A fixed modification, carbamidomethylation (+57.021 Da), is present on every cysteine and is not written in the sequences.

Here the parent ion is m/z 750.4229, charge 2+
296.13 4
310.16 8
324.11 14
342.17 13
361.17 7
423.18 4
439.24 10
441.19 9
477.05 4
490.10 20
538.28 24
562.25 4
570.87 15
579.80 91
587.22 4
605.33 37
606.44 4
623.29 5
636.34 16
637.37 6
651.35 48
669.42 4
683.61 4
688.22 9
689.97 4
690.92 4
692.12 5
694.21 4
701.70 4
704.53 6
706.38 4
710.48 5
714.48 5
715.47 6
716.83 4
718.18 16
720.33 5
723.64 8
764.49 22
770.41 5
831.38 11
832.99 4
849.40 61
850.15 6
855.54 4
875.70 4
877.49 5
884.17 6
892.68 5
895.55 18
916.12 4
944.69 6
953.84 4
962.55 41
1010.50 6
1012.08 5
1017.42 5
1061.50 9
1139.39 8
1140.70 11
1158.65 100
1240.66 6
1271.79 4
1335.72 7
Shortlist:
1. [+27.9949]-ISLPVILMDETLK (85%)
2. another sequence or form (15%)
Mods: formylation on the N-terminus | Molecular formula: C68H118N14O21S | Precursor mass error: -0.3 ppm | Share of listed intensity explained: 74% | Backbone bonds with an ion: 10 of 12 | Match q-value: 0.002
Marked peaks:
mz,ion
361.17,y3
490.10,y4
605.33,y5
849.40,y7
962.55,y8
1061.50,y9
1158.65,y10
579.80,y10 2+
1271.79,y11
636.34,y11 2+
342.17,b3
439.24,b4
538.28,b5
651.35,b6
764.49,b7
895.55,b8
1010.50,b9
1240.66,b11
587.22,y5-H2O
831.38,y7-H2O
1140.70,y10-H2O
570.87,y10-H2O 2+
324.11,b3-H2O
877.49,b8-H2O
1335.72,b12-H2O
606.44,y5 13C

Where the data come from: Species in the dataset: Mus musculus and Rattus norvegicus. Sample details: material: brain membrane fraction; treatment: affinity purification with anti-NXPH3; method: Orbitrap Elite, CID top10. The digestion used trypsin. Fragmentation was carried out by CID. Fragment m/z values are accurate only to about 0.5.